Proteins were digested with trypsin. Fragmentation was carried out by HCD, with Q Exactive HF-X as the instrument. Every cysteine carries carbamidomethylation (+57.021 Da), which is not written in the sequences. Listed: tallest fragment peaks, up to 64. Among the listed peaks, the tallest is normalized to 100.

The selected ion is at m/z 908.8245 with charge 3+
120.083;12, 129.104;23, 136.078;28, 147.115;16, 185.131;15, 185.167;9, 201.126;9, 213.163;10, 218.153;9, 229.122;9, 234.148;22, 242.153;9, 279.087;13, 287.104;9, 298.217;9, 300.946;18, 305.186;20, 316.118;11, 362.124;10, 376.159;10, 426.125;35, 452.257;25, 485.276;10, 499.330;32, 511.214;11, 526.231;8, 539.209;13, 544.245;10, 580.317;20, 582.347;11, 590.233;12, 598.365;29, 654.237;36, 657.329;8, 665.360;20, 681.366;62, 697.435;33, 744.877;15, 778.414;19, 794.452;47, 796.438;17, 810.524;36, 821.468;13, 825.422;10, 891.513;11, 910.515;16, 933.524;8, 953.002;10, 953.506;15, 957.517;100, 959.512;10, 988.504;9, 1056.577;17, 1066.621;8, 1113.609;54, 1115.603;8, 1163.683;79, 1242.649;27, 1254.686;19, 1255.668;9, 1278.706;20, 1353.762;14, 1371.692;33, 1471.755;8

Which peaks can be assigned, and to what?
- y1, 147.115
- y2, 234.148
- y3, 305.186
- y4, 452.257
- y5, 580.317
- y6, 681.366
- y7, 794.452
- y8, 957.517
- y10, 1113.609
- y11, 1242.649
- y12, 1371.692
- b4, 485.276
- b5, 598.365
- b6, 697.435
- b7, 810.524
- b13, 1254.686
- b14, 1353.762
- y1-H2O, 129.104
- IV-CO internal, 185.167
- VE-CO internal, 201.126
- IV internal, 213.163
- VE internal, 229.122
- GGGD internal, 287.104
- EEG internal, 316.118
- imm. F, 120.083
- imm. Y, 136.078

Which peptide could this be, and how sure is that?
  NKELIVIGGGDSAVEEGVYLTQFASK (99%)

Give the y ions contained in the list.
y1, y2, y3, y4, y5, y6, y7, y8, y10, y11 and y12.